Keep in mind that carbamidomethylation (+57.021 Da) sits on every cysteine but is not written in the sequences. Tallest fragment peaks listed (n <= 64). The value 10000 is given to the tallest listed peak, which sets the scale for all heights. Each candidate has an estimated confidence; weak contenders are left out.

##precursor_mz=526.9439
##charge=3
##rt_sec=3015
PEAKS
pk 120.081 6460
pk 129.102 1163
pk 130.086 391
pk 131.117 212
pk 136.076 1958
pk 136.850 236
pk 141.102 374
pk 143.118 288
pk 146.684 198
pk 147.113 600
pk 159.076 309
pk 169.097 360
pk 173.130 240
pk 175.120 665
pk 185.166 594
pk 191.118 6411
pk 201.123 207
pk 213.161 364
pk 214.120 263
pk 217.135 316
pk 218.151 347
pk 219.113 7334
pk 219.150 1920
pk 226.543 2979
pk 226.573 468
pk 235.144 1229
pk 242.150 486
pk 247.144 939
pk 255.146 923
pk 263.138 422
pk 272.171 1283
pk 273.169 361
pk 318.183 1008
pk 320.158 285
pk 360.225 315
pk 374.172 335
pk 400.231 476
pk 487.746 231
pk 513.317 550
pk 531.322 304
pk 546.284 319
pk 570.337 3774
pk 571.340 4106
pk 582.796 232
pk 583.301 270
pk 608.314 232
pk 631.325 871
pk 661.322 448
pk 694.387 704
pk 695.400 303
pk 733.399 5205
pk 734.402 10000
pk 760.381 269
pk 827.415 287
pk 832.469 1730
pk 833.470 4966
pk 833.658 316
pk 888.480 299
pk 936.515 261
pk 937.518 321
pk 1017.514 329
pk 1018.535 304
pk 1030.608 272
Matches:
1. VFAPFEKVDADAAAK (99%)
Molecular formula: C73H111N17O22; Theoretical neutral mass: 1577.8090 Da; Precursor mass error: +0.6 ppm; Explained intensity: 21%; From protein: GST N-terminal domain-containing protein (FOMPIDRAFT_1035256, S8FZQ2); Neutral mass: 1577.810 Da; Order not shown by the fragments: V1-F2, A10-D11
Interpreted peaks:
120.081  imm F
129.102  y1-H2O
130.086  y1-NH3
147.113  y1
201.123  y2-NH3
218.151  y2
219.150  a2
247.144  b2
318.183  b3
360.225  y4
546.284  y6
582.796  y11 2+
583.301  y11 2+ iso1
631.325  y12 2+
661.322  y7
760.381  y8
888.480  y9
1017.514  y10
Further peaks fit a co-eluting peptide: AFVYGLQPR (2+), giving y1 175.120, b2 219.113, y2 272.171, y3 400.231, y4 513.317, y5 570.337, y6 733.399, y7 832.469

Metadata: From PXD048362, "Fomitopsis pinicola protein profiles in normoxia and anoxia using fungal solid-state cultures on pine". The sample comes from Fomitopsis pinicola. The digestion used trypsin. The spectra were recorded on Orbitrap Exploris 480.